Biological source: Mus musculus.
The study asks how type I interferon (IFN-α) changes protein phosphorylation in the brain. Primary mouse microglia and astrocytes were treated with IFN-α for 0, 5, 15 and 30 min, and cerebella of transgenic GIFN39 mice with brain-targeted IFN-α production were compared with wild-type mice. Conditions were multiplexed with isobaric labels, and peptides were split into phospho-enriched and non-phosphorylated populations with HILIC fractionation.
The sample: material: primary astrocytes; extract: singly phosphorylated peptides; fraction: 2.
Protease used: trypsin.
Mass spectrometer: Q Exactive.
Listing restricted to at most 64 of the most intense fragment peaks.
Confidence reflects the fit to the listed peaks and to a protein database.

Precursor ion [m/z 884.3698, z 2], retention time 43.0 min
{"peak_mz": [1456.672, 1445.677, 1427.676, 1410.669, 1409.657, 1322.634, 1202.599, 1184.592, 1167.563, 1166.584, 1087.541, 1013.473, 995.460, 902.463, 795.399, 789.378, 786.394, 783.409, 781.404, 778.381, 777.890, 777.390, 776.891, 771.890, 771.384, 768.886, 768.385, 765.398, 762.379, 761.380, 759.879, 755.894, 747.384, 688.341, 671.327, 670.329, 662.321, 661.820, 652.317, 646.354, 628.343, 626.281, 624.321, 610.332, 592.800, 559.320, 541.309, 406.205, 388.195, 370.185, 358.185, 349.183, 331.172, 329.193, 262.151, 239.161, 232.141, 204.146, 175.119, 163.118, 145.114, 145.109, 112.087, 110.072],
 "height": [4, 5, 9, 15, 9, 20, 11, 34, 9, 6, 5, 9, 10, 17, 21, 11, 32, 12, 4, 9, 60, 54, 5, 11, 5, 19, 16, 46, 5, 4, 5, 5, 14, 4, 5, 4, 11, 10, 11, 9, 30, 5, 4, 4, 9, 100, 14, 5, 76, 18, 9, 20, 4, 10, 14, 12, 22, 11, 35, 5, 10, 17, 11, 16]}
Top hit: [+144.1021]-SSS[+79.9663]PGQHHS[+79.9663]PLSSR
Probability correct: 90%
Runners-up: [+144.1021]-SS[+79.9663]SPGQHHS[+79.9663]PLSSR (confidence 5%)
Molecular formula: C63[13C]3H108N23[15N]O29P2 | Theoretical neutral mass: 1766.7260 Da | Precursor mass error: -0.6 ppm | Protein: Zinc finger CCCH domain-containing protein 13 (Zc3h13, E9Q784) | Taxon: Mus musculus | Stretches of unproven order: S2-S9, P10-L11
Assignments, taking the likeliest candidate: 175.119 [y1], 262.151 [y2], 349.183 [y3], 559.320 [y5], 232.141 [b1], 331.172 [y3-H2O], 541.309 [y5-H2O], 628.343 [y6-H3PO4], 765.398 [y7-H3PO4], 902.463 [y8-H3PO4], 1087.541 [y10-H3PO4], 1184.592 [y11-H3PO4], 592.800 [y11-H3PO4^2], 388.195 [b3-H3PO4], 670.329 [b6-H3PO4], 204.146 [a1], 110.072 [imm H], 112.087 [imm R-NH3], 145.109 [whole tag]